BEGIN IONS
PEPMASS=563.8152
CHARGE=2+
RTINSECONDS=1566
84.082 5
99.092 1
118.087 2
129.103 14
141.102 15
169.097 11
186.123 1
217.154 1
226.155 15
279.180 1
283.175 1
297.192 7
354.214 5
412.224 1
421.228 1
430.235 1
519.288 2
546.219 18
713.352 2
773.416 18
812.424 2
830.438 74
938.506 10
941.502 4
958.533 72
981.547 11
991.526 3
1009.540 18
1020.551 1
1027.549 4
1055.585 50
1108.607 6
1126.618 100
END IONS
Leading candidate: APKGPSRESVV
Conf.: 99%
Modified residues: none | Chemical formula: C48H83N15O16 | Calculated monoisotopic mass: 1125.6142 Da | Error: +1.4 ppm | Share of listed intensity explained: 88% | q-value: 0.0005 | Species: Homo sapiens | Measured neutral mass: 1125.616 Da | Order taken from the database: P5-E8
Interpreted peaks: y1+ +V 118.087 | y2+ +V 217.154 | y7+ 773.416 | y8+ +G 830.438 | y9+ +K 958.533 | y10+ +P 1055.585 | b2+ +AP 169.097 | b3+ +K 297.192 | b4+ +G 354.214 | b8++ 412.224 | b10+ +SV 1009.540 | y8-H2O+ 812.424 | y9-NH3+ 941.502 | y10-H2O++ 519.288 | b3-H2O+ 279.180 | b10-H2O+ 991.526 | a2+ 141.102 | a10+ 981.547 | precursor+ 1126.618 | internal KG 186.123 | internal PK 226.155 | internal PKG 283.175 | imm K-NH3 84.082

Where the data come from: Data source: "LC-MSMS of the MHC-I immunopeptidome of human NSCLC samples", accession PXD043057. Organism(s): Homo sapiens. Recorded for this sample: material: lung tumor tissue; clinical group: non-small cell lung carcinoma; extract: MHC class I immunoprecipitation (W6/32), eluted peptides. Prep note: protease digestion skipped. Instrument: orbitrap.